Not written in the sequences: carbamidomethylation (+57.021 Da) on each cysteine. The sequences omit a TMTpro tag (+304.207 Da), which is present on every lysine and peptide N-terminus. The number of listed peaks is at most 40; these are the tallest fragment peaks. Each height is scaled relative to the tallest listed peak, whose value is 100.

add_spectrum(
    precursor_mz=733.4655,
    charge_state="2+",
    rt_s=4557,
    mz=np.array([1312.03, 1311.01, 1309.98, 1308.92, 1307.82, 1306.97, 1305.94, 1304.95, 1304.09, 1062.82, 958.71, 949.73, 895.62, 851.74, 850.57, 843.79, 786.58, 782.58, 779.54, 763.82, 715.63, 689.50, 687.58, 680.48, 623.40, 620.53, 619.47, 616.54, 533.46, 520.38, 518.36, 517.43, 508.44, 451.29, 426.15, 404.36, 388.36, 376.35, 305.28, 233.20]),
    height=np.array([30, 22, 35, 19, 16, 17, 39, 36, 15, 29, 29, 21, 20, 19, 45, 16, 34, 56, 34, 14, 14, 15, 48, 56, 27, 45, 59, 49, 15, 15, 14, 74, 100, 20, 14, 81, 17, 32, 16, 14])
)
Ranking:
1) VLVAVGN[+0.9840]GK, probability 99%
Precursor mass error: +0.2 ppm
Bond coverage: 8 of 8
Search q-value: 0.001
Protein's organism: Homo sapiens
Neutral mass: 1464.916 Da
Residues whose order the peaks leave open: none
Peak labels: a1 376.35 | b1 404.36 | y6²⁺ 426.15 | y1 451.29 | y2 508.44 | b2 517.43 | b2+i 518.36 | b3 616.54 | y3 623.40 | y4 680.48 | b4 687.58 | y5 779.54 | b5 786.58 | b6 843.79 | y6 850.57 | y6+i 851.74 | y7 949.73 | b7 958.71 | y8 1062.82

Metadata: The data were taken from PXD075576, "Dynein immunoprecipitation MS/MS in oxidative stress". The sample is from Homo sapiens. The proteins had been digested by trypsin. Acquired on Orbitrap Eclipse with HCD. Fragments were measured at unit resolution, so match them within 0.5 m/z.